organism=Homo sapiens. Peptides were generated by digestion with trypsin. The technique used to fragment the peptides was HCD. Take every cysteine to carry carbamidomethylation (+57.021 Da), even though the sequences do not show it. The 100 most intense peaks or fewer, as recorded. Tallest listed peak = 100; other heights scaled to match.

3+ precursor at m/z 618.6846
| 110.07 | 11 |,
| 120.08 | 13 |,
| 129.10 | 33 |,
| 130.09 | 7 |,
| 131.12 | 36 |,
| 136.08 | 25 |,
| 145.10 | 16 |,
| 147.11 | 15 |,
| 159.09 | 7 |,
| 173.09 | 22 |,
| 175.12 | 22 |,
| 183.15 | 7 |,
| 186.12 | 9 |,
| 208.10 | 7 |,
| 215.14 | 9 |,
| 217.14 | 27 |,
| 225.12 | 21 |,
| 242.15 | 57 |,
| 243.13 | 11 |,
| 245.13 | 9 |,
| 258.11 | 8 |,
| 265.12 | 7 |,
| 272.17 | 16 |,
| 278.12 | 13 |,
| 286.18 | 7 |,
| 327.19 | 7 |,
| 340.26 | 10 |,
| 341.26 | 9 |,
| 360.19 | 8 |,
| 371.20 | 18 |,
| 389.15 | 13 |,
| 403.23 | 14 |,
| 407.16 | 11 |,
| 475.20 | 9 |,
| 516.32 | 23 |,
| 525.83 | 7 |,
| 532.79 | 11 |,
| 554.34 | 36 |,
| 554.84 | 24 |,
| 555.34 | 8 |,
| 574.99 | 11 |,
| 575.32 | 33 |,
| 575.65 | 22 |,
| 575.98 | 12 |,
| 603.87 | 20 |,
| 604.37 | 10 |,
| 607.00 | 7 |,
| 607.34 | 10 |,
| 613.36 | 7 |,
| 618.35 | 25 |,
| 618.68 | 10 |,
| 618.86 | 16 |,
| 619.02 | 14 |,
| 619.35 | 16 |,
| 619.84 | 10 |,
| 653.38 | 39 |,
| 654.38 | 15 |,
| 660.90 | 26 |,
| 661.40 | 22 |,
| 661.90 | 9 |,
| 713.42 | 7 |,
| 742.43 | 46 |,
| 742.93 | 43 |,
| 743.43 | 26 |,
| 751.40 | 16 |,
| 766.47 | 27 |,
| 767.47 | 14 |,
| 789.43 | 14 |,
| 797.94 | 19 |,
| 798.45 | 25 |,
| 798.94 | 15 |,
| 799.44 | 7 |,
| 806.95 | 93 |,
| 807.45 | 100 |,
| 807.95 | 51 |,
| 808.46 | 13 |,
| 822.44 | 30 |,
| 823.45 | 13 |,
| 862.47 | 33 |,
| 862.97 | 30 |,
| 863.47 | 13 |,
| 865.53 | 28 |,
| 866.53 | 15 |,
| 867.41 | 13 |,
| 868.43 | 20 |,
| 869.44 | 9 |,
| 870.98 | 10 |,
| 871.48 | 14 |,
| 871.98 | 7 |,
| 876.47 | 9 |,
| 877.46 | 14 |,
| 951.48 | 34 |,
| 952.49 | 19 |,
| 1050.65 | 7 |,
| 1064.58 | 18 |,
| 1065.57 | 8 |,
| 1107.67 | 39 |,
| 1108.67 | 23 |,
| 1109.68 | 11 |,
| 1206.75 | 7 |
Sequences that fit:
1. LQEYNVGGKVIHLVER	very strong, 99%
Mods: none
Precursor mass error: +8.6 ppm
Source protein: Large proline-rich protein BAG6 (BAG6, P46379)
Position in protein: 72-87
Residues whose order the peaks leave open: G8-K9, V14-E15
Peak identities:
110.07  imm. H
136.08  imm. Y
175.12  y1
186.12  internal GK
225.12  b2-NH3
242.15  b2
258.11  internal QE
278.12  internal YN
327.19  y5^2
371.20  b3
389.15  internal EYN-H2O
403.23  y3
407.16  internal EYN
516.32  y4
525.83  y9^2
554.34  y10^2
554.84  y10^2 13C
555.34  y10^2 13C2
603.87  y11^2
618.68  precursor^3
619.02  precursor^3 13C
619.35  precursor^3 13C2
653.38  y5
654.38  y5 13C
660.90  y12^2
661.40  y12^2 13C
661.90  y12^2 13C2
742.43  y13^2
742.93  y13^2 13C
743.43  y13^2 13C2
766.47  y6
767.47  y6 13C
797.94  y14-H2O^2
798.45  y14-H2O^2 13C
798.94  y14-H2O^2 13C2
799.44  y14-H2O^2 13C3
806.95  y14^2
807.45  y14^2 13C
807.95  y14^2 13C2
808.46  y14^2 13C3
862.47  y15-NH3^2
862.97  y15-NH3^2 13C
863.47  y15-NH3^2 13C2
865.53  y7
866.53  y7 13C
870.98  y15^2
871.48  y15^2 13C
871.98  y15^2 13C2
1050.65  y9
1107.67  y10
1108.67  y10 13C
1109.68  y10 13C2
1206.75  y11